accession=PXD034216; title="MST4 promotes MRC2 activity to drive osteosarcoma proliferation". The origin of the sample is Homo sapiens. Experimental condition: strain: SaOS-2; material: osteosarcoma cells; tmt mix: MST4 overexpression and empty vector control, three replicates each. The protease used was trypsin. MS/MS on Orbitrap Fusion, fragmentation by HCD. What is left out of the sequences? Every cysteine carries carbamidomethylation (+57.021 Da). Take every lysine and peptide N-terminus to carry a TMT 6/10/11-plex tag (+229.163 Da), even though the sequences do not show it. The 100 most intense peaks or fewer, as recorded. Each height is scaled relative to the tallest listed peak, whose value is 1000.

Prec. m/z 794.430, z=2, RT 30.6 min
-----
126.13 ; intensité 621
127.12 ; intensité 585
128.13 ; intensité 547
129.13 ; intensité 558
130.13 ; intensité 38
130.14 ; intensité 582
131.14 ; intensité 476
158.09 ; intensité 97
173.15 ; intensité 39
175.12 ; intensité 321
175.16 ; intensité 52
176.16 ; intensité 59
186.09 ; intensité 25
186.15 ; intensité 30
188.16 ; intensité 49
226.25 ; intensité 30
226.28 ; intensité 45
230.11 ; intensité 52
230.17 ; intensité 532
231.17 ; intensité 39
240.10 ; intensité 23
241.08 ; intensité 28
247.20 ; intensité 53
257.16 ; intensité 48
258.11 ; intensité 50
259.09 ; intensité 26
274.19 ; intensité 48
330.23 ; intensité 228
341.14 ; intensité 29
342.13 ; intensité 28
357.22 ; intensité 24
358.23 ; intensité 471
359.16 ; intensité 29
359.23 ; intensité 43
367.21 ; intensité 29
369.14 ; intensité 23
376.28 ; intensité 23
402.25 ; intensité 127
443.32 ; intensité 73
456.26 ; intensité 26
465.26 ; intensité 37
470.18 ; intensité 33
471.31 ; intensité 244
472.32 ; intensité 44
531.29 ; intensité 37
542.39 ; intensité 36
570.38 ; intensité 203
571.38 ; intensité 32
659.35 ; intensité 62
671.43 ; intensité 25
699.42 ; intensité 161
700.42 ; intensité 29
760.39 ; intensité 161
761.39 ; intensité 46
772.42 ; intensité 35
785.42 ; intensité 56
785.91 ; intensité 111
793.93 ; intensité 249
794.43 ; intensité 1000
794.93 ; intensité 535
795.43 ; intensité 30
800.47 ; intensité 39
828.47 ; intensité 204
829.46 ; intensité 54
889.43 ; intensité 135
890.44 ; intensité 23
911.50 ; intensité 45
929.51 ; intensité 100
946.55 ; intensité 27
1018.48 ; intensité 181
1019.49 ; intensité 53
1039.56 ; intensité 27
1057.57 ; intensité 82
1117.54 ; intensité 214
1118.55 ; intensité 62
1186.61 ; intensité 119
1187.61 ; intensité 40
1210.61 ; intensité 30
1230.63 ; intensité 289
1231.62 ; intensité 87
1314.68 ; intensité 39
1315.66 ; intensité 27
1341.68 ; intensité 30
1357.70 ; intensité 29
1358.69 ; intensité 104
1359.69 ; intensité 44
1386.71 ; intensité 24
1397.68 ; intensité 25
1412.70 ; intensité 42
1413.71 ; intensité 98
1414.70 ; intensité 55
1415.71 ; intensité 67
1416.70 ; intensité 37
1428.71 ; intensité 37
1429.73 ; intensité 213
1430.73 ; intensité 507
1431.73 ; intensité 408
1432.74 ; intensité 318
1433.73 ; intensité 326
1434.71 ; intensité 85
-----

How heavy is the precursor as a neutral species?
The m/z less the proton mass (1.00728), all multiplied by 2, is 1586.845 Da.

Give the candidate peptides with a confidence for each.
1. QLVEETQEQVR 99%

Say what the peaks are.
reporter ion = 126.13, reporter ion = 127.12, reporter ion = 128.13, reporter ion = 129.13, reporter ion = 130.13, reporter ion = 130.14, reporter ion = 131.14, y1-NH3 = 158.09, y1 = 175.12, TQ internal = 230.11, whole tag = 230.17, whole tag isotope = 231.17, QE-H2O internal = 240.10, EE-H2O internal = 241.08, y2-NH3 = 257.16, QE internal = 258.11, EE internal = 259.09, y2 = 274.19, a1 = 330.23, b1 = 358.23, b1 isotope = 359.23, y3 = 402.25, a2 = 443.32, b2 = 471.31, b2 isotope = 472.32, y4 = 531.29, a3 = 542.39, b3 = 570.38, b3 isotope = 571.38, y5 = 659.35, a4 = 671.43, b4 = 699.42, b4 isotope = 700.42, y6 = 760.39, y6 isotope = 761.39, precursor-H2O²⁺ = 785.42, precursor-NH3²⁺ = 785.91, precursor²⁺ = 794.43, precursor²⁺ isotope = 794.93, precursor²⁺ 2nd isotope = 795.43, a5 = 800.47, b5 = 828.47, y7 = 889.43, y7 isotope = 890.44, b6-H2O = 911.50, b6 = 929.51, y8 = 1018.48, y8 isotope = 1019.49, b7-H2O = 1039.56, b7 = 1057.57, y9 = 1117.54, y9 isotope = 1118.55, b8 = 1186.61, b8 isotope = 1187.61, y10 = 1230.63, y10 isotope = 1231.62, b9 = 1314.68

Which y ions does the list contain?
y1, y2, y3, y4, y5, y6, y7, y8, y9 and y10.

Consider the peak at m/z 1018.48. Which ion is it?
At m/z 1018.48: y8, corresponding to the last 8 residues (EETQEQVR), charge 1+.

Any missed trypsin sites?
No, none.